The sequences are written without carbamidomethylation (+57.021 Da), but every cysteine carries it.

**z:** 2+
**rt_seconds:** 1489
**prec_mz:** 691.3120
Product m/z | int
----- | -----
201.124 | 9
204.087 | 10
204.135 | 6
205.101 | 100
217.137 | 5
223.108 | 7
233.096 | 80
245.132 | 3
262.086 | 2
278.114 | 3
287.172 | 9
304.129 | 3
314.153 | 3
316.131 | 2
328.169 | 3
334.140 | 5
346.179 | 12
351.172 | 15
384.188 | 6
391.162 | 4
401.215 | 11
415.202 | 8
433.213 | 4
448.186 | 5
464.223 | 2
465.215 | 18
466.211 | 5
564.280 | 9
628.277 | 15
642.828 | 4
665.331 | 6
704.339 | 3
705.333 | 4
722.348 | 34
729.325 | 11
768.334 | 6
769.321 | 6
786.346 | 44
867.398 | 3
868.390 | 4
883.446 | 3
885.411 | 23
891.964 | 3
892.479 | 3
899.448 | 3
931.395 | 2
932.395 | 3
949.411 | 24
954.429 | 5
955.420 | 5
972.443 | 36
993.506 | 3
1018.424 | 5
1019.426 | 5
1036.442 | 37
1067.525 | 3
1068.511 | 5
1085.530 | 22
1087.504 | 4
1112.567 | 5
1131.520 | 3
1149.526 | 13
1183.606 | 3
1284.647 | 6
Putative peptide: TMLSYGTYNM[Oxidation]GK - 99%
PTMs: oxidation on M10
Elemental formula: C59H92N14O20S2
Calculated monoisotopic mass: 1380.6054 Da
Mass error: +2.9 ppm
Share of listed intensity explained: 84%
Bonds covered: 9 of 11
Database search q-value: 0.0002
Protein: Basic juvenile hormone-suppressible protein 1 (LOC113509921, A0A6J1WF64)
Species: Galleria mellonella
Precursor neutral mass: 1380.609 Da
Residues the ladder does not order: T1-M2, G11-K12
What each peak is:
- int LS, 201.124
- y2, 204.135
- a2, 205.101
- int ML-CO, 217.137
- b2, 233.096
- int ML, 245.132
- int NM[Oxidation], 262.086
- int YN, 278.114
- y3-CH4SO, 287.172
- b3-H2O, 328.169
- y3-NH3, 334.140
- b3, 346.179
- y3, 351.172
- y4-CH4SO, 401.215
- b4-H2O, 415.202
- b4, 433.213
- y4-NH3, 448.186
- y4, 465.215
- y5-CH4SO, 564.280
- y5, 628.277
- y6-CH4SO, 665.331
- y7-CH4SO, 722.348
- y6, 729.325
- y7-H2O, 768.334
- y7-NH3, 769.321
- y7, 786.346
- y8-CH4SO, 885.411
- y8-H2O, 931.395
- y8, 949.411
- y9-CH4SO, 972.443
- y9-H2O, 1018.424
- y9-H2O 13C, 1019.426
- y9, 1036.442
- y10-CH4SO, 1085.530
- y10-H2O, 1131.520
- y10, 1149.526

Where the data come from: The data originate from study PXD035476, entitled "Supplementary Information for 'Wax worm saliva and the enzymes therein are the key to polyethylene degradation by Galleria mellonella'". In terms of species, the sample is from Galleria mellonella. Proteolysis was carried out with trypsin. The data come from Q Exactive HF.